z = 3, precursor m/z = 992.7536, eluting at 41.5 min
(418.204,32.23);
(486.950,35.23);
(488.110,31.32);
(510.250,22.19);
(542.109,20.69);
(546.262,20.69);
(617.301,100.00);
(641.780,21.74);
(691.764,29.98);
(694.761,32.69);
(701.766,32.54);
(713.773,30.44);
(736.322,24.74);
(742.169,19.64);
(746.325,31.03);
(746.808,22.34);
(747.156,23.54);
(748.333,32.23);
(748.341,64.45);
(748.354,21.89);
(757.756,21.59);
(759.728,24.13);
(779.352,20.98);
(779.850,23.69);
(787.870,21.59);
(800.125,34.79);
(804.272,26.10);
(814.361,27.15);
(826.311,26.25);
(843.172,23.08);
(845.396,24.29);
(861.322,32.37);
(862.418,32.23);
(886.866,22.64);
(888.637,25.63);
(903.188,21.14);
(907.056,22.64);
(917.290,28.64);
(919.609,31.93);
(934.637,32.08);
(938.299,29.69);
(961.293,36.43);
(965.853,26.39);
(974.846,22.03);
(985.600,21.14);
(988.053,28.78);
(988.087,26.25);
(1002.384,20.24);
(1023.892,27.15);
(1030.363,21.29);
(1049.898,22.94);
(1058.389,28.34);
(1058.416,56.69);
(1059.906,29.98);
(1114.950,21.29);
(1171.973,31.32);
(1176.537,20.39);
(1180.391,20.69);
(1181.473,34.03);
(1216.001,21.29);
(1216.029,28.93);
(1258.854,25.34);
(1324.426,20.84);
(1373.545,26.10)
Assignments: y(3) +QDR (418.204) | y(4) +Q (546.262) | y(5) +A (617.301) | y(6) +M (748.341) | y(10) (1176.537) | y(24)+++ (907.056) | b(8) (814.361) | y(11)-NH3++ (701.766)
Peptide call: QEPLGSDSEGVNC(cam)LAY(ph)DEAIMAQQDR (highly likely, 85%); alternatively none of these (less likely, 15%)
Modified residues: carbamidomethylation on C13 and phosphorylation on Y16
Elemental formula: C118H187N34O50PS2
Precursor mass error: +2.5 ppm
Matched intensity: 18%
Cleavages seen: 7 of 25
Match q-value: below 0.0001
Stretches of unproven order: Q1-E2, P3-S8, E9-Y16, D17-I20, Q24-R26

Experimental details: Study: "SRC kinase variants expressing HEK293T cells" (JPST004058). The sample material stems from Homo sapiens. Sample details: strain: HEK293T; material: cell lysate; extract: TiO2 phosphopeptide enrichment. Proteins were digested with trypsin.